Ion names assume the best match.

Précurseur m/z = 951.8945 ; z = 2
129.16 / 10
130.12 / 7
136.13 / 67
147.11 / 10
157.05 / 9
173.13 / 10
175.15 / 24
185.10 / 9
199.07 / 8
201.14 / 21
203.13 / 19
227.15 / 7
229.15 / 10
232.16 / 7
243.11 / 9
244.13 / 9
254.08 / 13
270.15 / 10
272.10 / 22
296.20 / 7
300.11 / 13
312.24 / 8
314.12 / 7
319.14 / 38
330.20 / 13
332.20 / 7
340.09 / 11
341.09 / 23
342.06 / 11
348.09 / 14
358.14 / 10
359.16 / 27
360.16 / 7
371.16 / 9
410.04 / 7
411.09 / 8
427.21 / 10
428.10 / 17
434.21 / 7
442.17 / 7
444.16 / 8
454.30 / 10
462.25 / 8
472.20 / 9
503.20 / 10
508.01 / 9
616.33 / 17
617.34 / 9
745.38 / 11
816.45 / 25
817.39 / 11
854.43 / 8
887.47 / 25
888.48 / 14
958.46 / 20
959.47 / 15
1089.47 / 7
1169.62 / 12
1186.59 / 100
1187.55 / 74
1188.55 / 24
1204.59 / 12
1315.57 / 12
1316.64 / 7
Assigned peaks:
y2	232.16
y3	319.14
y4	434.21
y11	1187.55
b2	203.13
y1-H2O	157.05
y5-H3PO4	503.20
y6-H3PO4	616.33
y7-H3PO4	745.38
y8-H3PO4	816.45
y9-H3PO4	887.47
y10-H3PO4	958.46
y11-H3PO4	1089.47
y12-H3PO4	1186.59
y13-H3PO4	1315.57
b2-H2O	185.10
b3-H2O	272.10
b4-H2O	359.16
b5-H2O	472.20
a5	462.25
y1 or a2	175.15
b4-H2O isotope	360.16
y6-H3PO4 isotope	617.34
y8-H3PO4 isotope	817.39
y9-H3PO4 isotope	888.48
y10-H3PO4 isotope	959.47
y11 isotope	1188.55
y13-H3PO4 isotope	1316.64
Top hit: DSSSLEPMAAAELS[+79.9663]DSGR [98%]
Explained intensity: 57%
Protein: (E3-independent) E2 ubiquitin-conjugating enzyme UBE2O (Ube2o, Q6ZPJ3)
Location: 1162-1179
Observed mass: 1901.774 Da

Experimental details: The specimen is from Mus musculus. Instrument used: Orbitrap Fusion Lumos. Fragments were measured at unit resolution, so match them within 0.5 m/z.